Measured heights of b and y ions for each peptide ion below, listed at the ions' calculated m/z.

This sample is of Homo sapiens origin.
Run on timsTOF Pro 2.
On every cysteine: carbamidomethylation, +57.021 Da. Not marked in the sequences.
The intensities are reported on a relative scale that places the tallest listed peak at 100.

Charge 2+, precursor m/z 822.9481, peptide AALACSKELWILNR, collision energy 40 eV
256.166 81 b3
289.162 27 y2
327.203 45 b4
402.246 70 y3
487.233 43 b5
515.330 62 y4
574.265 14 b6
701.409 44 y5
702.360 25 b7
814.493 14 y6
831.403 24 b8
943.536 100 y7
944.487 12 b9
1071.631 51 y8
1130.566 12 b10
1158.663 43 y9
1243.650 33 b11
1318.694 52 y10
1389.731 12 y11

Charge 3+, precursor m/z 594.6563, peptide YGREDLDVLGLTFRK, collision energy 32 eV
303.214 6 y2
332.711 34 y5^2
361.221 34 y6^2
425.190 46 b7^2
450.282 6 y3
506.236 6 b4
531.267 27 b9^2
551.330 51 y4
559.777 22 b10^2
621.263 23 b5
664.414 29 y5
666.843 15 b12^2
703.388 14 y12^2
721.436 100 y6
734.347 23 b6
781.438 14 y13^2
834.520 43 y7
849.374 61 b7
933.588 19 y8
948.442 15 b8
1061.526 8 b9

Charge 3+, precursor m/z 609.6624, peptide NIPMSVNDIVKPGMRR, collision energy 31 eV
422.253 15 y7^2
478.795 39 y8^2
536.308 14 y9^2
616.335 34 y5
642.864 59 y11^2
686.380 65 y12^2
744.430 91 y6
751.900 100 y13^2
800.427 18 y14^2
843.498 35 y7
956.582 51 y8

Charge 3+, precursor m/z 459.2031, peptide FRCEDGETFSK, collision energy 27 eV
234.145 96 y2
304.177 63 b2
306.155 25 y5^2
381.213 44 y3
464.207 77 b3
482.261 29 y4
593.250 100 b4
611.304 51 y5
614.767 28 y10^2
668.325 47 y6
708.277 23 b5
765.298 38 b6
894.341 31 b7

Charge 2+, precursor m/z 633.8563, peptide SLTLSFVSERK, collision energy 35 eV
201.123 20 b2
302.171 64 b3
432.257 100 y3
502.287 38 b5
519.289 45 y4
618.357 58 y5
765.425 100 y6
835.456 42 b8
852.457 47 y7
965.541 38 y8
1066.589 82 y9
1120.600 20 b10

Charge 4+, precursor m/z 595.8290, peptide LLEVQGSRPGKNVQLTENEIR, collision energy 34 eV
288.203 27 y2
356.218 36 b3
417.246 32 y3
531.289 100 y4
660.331 29 y5
761.379 61 y6
874.463 54 y7
963.511 60 y17^2
1002.521 44 y8
1013.045 48 y18^2
1101.590 11 y9
1215.633 23 y10